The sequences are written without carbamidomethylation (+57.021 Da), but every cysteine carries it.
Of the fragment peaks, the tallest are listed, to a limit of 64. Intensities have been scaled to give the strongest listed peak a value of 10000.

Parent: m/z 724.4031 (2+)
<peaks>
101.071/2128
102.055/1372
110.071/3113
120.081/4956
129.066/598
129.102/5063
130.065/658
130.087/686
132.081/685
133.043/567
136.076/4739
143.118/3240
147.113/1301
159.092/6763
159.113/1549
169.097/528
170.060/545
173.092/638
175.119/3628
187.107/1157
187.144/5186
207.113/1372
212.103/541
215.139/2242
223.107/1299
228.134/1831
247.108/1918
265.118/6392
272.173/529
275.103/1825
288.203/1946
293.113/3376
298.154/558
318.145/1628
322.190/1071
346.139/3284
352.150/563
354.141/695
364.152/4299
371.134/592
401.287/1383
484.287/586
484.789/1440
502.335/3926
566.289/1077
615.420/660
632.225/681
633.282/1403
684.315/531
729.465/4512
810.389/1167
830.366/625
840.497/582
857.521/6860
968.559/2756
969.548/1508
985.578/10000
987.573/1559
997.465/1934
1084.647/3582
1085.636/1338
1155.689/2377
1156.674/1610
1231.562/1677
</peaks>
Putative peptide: EYAVQQNITILR (99%)
PTMs: none
Chemical formula: C64H106N18O20
Calculated mass: 1446.7831 Da
Error: +5.9 ppm
Backbone bonds with an ion: 10 of 11
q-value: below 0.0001
Measured neutral mass: 1446.792 Da
Ions assigned: y8 = 985.58; y7 = 857.52; a2 = 265.12; internal IT-CO = 187.14; immonium Y = 136.08; y6 = 729.47; b3 = 364.15; y4 = 502.34; y1 = 175.12; y9 = 1084.65; b2 = 293.11; b3-H2O = 346.14; y8-NH3 = 968.56; y10 = 1155.69; internal IT = 215.14; immonium Q = 101.07; y2 = 288.20; internal VQ = 228.13; b2-H2O = 275.10; y3 = 401.29; a1 = 102.06; y5 = 615.42; y8-H2O++ = 484.29; y7-NH3 = 840.50

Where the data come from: The digesting enzyme was trypsin. Spectra from Q Exactive HF, fragmentation method HCD.